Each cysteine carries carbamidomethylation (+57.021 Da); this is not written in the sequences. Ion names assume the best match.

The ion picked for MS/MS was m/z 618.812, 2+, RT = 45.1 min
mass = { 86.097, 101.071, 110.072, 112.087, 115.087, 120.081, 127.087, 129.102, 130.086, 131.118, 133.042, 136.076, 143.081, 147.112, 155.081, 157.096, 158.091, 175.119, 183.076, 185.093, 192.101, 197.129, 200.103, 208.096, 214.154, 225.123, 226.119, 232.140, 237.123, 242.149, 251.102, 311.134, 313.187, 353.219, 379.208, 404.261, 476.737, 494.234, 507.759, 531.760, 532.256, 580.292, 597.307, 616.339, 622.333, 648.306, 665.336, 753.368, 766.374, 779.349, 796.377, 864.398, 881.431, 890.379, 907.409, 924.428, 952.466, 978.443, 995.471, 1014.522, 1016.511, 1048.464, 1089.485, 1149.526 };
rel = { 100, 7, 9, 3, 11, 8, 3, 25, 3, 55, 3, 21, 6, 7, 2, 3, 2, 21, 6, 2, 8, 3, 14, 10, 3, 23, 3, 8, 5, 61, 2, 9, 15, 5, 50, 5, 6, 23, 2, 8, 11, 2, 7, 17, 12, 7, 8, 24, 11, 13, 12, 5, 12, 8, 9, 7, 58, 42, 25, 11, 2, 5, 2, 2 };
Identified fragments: 175.119 y1 +R, 232.140 y2 +G, 379.208 y3 +F, 494.234 y4 +D, 665.336 y5 +K(carb), 796.377 y6 +M, 924.428 y7 +Q, 995.471 y8 +A, 242.149 b2 +LQ, 313.187 b3 +A, 531.760 b9++, 158.091 y1-NH3, 648.306 y5-NH3, 779.349 y6-NH3, 907.409 y7-NH3, 978.443 y8-NH3, 225.123 b2-NH3, 214.154 a2, 200.103 internal QA, 86.097 L/I immonium, 101.071 Q immonium, 112.087 R-NH3 immonium, 120.081 F immonium
Peptide call: LQAQMK(carb)DFGR (confidence 90%)
Modified residues: carbamylation on K6
Formula: C52H85N17O16S
Calculated monoisotopic mass: 1235.6081 Da
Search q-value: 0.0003
Precursor neutral mass: 1235.609 Da
Order taken from the database: L1-Q2

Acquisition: The sample originates from Dreissena polymorpha. The proteins were cleaved with trypsin. The instrument used was Q Exactive.